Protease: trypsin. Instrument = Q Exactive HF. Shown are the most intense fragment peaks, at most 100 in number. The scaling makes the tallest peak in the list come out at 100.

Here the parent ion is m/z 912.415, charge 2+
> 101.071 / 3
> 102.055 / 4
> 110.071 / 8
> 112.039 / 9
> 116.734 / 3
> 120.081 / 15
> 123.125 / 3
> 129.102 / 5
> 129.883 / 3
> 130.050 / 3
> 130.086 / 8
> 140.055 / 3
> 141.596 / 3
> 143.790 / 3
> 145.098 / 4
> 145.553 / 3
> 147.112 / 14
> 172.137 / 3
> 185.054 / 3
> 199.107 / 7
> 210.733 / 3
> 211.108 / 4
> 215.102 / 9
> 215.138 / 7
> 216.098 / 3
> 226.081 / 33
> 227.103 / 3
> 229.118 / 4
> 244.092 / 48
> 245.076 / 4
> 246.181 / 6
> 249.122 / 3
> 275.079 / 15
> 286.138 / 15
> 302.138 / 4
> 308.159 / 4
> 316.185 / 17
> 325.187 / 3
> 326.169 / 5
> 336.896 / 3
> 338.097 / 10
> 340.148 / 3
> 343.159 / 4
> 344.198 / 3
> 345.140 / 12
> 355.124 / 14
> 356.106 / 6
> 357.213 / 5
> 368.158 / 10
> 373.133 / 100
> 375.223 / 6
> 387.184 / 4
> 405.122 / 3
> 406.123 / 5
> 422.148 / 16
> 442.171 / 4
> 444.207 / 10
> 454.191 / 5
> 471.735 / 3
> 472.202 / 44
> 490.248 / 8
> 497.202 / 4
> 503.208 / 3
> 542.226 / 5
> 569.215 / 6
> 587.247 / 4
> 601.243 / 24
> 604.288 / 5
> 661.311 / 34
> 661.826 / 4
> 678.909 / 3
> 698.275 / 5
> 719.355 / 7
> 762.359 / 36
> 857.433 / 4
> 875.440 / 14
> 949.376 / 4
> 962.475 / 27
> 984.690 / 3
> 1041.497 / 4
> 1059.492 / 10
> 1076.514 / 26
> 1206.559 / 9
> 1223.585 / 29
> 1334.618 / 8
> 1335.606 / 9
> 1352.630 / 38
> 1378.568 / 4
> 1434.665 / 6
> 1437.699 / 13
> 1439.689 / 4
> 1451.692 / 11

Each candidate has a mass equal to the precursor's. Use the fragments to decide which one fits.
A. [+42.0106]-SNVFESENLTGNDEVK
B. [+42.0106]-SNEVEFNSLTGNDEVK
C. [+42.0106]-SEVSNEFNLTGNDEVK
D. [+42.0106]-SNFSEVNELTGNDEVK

[+42.0106]-SNEVEFNSLTGNDEVK, choice B. Ion matches (b and y): 13 for A, 19 for B, 10 for C and 11 for D.

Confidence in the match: 0.99
Annotation: a1+ at 102.055 | imm(F) at 120.081 | y1-H2O+ at 129.102 | b1+ at 130.050 | y1-NH3+ at 130.086 | y1+ at 147.112 | int(EV-H2O) at 211.108 | int(LT) at 215.138 | a2+ at 216.098 | b2-H2O+ at 226.081 | int(EV) at 229.118 | b2+ at 244.092 | int(DE) at 245.076 | y2+ at 246.181 | int(NEV) at 343.159 | a3+ at 345.140 | b3-H2O+ at 355.124 | b3-NH3+ at 356.106 | y3-H2O+ at 357.213 | b3+ at 373.133 | y3+ at 375.223 | a4+ at 444.207 | b4-H2O+ at 454.191 | b4+ at 472.202 | y4+ at 490.248 | b5+ at 601.243 | y5+ at 604.288 | y6+ at 661.311 | y7+ at 762.359 | y8-H2O+ at 857.433 | y8+ at 875.440 | b8+ at 949.376 | y9+ at 962.475 | y10-NH3+ at 1059.492 | y10+ at 1076.514 | y11-NH3+ at 1206.559 | y11+ at 1223.585 | y12-H2O+ at 1334.618 | y12-NH3+ at 1335.606 | y12+ at 1352.630 | y13-NH3+ at 1434.665 | y13+ at 1451.692